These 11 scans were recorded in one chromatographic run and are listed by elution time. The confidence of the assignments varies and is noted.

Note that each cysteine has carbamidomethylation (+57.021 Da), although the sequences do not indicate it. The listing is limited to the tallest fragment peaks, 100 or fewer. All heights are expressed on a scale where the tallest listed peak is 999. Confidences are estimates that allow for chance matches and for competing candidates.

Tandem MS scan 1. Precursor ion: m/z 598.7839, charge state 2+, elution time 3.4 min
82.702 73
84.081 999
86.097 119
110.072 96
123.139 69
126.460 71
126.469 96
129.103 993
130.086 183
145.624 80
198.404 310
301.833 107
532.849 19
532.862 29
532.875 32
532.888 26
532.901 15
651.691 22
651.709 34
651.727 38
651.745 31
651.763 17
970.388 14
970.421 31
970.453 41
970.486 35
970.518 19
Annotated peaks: no assignments
Call: no confident match

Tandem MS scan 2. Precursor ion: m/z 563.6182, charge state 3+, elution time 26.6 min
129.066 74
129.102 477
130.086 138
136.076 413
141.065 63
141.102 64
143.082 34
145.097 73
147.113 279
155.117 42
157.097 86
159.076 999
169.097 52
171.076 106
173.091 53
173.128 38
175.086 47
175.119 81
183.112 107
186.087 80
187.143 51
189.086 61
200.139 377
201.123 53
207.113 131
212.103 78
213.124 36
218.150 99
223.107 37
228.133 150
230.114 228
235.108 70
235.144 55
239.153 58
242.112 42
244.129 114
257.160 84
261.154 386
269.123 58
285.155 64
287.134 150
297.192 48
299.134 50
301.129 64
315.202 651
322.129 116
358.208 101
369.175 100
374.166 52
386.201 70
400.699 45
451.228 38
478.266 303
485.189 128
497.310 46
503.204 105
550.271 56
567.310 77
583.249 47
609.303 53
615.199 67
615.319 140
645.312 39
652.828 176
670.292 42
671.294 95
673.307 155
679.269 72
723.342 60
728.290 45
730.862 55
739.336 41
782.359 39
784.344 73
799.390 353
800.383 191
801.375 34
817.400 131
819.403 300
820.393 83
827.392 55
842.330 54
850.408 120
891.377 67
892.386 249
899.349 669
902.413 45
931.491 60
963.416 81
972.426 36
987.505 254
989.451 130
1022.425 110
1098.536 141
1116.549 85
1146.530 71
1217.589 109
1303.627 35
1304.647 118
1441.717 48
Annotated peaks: no assignments
Call: no reliable match

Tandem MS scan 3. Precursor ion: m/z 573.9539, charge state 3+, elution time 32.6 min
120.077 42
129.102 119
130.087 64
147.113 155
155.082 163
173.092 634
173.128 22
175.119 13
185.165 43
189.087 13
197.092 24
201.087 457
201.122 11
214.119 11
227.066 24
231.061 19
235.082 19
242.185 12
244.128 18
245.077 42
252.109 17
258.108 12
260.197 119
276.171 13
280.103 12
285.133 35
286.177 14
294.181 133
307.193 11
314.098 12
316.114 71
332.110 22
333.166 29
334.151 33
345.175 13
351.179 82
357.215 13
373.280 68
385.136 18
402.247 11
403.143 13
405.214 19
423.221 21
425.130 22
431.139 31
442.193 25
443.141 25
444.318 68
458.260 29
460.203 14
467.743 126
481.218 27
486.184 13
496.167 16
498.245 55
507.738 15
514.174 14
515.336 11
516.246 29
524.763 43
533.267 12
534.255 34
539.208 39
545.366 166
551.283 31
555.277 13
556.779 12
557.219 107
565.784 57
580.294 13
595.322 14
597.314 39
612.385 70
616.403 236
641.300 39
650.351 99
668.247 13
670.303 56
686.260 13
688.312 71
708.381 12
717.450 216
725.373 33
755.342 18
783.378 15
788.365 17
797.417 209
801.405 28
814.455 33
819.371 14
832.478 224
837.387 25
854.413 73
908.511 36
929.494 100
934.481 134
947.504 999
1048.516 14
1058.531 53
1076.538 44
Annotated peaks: no assignments
Call: unknown
Part of the spectrum fits: AEDDTATAILK, charge 2, m/z 574.30; its peaks: 147.113 (y_1+); 201.087 (b_2+); 260.197 (y_2+); 316.114 (b_3+); 373.280 (y_3+); 431.139 (b_4+); 444.318 (y_4+); 545.366 (y_5+); 616.403 (y_6+); 717.450 (y_7+); 832.478 (y_8+); 947.504 (y_9+)

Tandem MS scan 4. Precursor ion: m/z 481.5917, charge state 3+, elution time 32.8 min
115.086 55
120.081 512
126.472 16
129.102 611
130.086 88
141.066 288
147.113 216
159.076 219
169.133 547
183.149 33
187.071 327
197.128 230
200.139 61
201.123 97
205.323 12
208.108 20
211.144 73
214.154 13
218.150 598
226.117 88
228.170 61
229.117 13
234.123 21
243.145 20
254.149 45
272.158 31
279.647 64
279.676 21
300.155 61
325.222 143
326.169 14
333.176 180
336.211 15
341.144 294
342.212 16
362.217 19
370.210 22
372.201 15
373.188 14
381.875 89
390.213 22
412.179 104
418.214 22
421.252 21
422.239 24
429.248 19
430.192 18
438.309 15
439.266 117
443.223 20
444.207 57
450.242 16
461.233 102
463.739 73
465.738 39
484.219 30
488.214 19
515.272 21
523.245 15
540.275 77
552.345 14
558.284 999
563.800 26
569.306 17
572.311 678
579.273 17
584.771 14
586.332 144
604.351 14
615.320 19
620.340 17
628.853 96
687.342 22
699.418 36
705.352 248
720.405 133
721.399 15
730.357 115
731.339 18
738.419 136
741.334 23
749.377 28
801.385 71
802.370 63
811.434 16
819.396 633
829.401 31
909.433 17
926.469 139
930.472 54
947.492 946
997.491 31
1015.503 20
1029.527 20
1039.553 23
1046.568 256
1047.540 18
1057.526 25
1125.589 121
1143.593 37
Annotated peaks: no assignments
Call: no reliable match

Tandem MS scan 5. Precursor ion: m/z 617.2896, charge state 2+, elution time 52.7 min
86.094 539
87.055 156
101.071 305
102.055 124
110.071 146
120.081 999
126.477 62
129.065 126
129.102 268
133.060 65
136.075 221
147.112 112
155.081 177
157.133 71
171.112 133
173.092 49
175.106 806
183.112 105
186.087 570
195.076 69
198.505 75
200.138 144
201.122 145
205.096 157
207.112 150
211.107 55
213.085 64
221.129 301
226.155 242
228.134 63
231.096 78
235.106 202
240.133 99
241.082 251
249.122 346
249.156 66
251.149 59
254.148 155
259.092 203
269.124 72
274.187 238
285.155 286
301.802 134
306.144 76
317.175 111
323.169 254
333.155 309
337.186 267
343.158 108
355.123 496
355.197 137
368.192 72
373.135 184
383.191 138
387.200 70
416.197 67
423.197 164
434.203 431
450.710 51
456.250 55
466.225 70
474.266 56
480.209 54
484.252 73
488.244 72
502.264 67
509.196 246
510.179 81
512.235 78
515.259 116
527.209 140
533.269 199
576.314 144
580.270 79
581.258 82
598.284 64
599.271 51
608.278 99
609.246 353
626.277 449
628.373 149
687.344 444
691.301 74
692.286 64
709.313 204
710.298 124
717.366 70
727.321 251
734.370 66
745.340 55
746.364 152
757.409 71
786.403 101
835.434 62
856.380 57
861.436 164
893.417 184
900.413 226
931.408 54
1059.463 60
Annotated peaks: no assignments
Call: not identified

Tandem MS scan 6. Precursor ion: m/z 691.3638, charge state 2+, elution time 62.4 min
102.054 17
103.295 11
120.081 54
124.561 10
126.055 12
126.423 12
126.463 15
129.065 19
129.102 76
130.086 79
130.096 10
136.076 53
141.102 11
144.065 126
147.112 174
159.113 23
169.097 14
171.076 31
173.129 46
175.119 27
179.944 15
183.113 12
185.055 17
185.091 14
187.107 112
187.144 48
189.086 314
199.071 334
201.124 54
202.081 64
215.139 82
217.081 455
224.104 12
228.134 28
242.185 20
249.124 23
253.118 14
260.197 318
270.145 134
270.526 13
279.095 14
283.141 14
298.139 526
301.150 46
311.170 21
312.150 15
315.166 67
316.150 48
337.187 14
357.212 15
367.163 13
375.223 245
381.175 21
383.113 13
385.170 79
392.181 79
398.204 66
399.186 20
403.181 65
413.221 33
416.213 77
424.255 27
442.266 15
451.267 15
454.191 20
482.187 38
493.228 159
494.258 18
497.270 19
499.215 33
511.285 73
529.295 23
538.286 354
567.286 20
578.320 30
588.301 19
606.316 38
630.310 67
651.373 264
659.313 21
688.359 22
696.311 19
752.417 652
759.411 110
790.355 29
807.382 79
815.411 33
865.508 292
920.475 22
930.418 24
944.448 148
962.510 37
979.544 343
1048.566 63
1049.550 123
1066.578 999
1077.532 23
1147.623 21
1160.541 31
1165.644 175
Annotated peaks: no assignments
Call: no reliable match

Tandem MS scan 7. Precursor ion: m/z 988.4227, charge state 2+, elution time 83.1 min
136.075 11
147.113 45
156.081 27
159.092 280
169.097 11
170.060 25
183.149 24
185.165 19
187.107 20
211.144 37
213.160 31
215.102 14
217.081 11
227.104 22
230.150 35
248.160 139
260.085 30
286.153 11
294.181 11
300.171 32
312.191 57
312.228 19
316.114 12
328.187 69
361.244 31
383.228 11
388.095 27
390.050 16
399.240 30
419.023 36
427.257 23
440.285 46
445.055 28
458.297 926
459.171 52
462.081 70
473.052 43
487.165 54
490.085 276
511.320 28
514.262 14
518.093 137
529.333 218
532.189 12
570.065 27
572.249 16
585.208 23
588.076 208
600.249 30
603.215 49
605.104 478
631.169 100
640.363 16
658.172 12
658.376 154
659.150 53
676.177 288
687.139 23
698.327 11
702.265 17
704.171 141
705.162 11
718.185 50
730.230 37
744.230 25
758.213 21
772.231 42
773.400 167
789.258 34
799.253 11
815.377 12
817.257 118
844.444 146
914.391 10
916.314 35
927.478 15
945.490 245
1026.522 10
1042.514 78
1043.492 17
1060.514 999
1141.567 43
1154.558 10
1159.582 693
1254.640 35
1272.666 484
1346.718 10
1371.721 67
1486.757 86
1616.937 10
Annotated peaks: no assignments
Call: unassigned

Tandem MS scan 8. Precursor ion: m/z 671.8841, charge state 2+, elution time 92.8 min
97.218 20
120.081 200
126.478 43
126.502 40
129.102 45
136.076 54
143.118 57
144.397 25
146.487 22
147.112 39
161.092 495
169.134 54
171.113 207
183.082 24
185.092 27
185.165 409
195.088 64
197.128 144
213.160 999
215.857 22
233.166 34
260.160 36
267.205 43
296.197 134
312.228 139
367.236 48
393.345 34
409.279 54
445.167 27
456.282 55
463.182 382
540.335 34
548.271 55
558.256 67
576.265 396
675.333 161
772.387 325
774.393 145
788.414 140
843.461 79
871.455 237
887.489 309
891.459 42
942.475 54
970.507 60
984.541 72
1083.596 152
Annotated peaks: no assignments
Call: unassigned

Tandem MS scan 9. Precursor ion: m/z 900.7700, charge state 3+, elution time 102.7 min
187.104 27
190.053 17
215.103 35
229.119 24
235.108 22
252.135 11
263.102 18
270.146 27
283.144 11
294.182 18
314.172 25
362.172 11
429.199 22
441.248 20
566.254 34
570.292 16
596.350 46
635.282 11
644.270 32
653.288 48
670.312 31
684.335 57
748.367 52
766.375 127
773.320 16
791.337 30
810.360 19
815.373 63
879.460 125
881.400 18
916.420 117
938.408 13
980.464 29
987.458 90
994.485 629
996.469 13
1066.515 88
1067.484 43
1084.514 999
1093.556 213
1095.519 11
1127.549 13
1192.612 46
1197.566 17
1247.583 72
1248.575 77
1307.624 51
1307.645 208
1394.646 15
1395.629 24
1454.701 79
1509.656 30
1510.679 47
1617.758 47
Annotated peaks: no assignments
Call: unidentified

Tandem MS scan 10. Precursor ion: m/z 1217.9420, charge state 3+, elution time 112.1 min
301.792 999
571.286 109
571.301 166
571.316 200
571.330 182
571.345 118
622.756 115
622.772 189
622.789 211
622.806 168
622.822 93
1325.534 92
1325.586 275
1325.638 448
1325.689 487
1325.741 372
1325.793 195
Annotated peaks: no assignments
Call: not identified

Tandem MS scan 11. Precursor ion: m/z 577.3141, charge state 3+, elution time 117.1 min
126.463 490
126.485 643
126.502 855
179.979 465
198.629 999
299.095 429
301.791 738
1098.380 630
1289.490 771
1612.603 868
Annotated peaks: no assignments
Call: no reliable match

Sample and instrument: The sample under study is from Sordaria macrospora. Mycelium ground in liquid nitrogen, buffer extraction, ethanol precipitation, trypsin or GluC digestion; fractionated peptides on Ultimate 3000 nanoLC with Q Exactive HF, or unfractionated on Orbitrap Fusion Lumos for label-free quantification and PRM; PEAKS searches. Recorded for this sample: strain: R19027 (wild type); genotype: wild type; genome: PRJNA391581; material: mycelium; time: 7 days; medium: BMM liquid medium; method: trypsin digestion, pH 8. Enzymatic digestion was performed using trypsin.